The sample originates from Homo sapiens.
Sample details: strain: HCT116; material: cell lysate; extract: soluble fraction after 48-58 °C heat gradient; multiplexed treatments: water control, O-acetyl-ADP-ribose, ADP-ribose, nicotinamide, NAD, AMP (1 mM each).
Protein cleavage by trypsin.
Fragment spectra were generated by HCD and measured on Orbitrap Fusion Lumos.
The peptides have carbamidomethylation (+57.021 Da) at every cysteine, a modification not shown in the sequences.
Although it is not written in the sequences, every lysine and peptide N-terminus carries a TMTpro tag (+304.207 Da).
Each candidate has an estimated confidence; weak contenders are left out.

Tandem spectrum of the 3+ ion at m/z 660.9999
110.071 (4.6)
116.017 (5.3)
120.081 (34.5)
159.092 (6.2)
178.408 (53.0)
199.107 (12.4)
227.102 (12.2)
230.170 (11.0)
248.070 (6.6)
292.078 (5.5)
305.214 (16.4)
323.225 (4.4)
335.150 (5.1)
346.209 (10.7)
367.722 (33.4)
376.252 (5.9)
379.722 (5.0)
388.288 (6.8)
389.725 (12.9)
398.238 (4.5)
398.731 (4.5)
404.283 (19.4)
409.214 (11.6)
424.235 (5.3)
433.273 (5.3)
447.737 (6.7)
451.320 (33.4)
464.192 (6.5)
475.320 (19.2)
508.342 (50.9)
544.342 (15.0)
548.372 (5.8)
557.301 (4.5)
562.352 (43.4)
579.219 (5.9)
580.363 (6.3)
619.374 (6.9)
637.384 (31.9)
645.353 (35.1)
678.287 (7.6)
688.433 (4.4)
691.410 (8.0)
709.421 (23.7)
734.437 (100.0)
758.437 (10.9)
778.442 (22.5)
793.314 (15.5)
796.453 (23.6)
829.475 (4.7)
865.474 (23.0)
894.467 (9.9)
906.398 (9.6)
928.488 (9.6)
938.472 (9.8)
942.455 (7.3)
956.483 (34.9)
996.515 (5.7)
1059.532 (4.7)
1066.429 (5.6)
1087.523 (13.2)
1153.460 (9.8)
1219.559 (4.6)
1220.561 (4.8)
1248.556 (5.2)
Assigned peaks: 120.08 -> immonium F; 199.11 -> int PE-CO; 227.10 -> int PE; 248.07 -> int SC; 292.08 -> int CM; 305.21 -> cleaved tag; 367.72 -> y4²⁺; 404.28 -> b1; 447.74 -> y5²⁺; 451.32 -> y1; 475.32 -> b2; 508.34 -> y2; 544.34 -> b3-H2O; 562.35 -> b3; 619.37 -> y3-H2O; 637.38 -> y3; 691.41 -> b4-H2O; 709.42 -> b4; 734.44 -> y4; 778.44 -> b5-H2O; 796.45 -> b5; 894.47 -> y5; 928.49 -> a6; 938.47 -> b6-H2O; 956.48 -> b6; 1059.53 -> a7; 1087.52 -> b7
Rank 1: VASFSCMCPEGK
Confidence: almost certain
Close rivals: none
Modifications: only the fixed ones; Molecular formula: C72[13C]14H139N17[15N]4O25S3; Theoretical neutral mass: 1979.9764 Da; Mass error: +0.7 ppm; Share of listed intensity explained: 64%; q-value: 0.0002; Protein match: Neurogenic locus notch homolog protein 2 (NOTCH2, Q04721); Protein's organism: Homo sapiens; Order taken from the database: none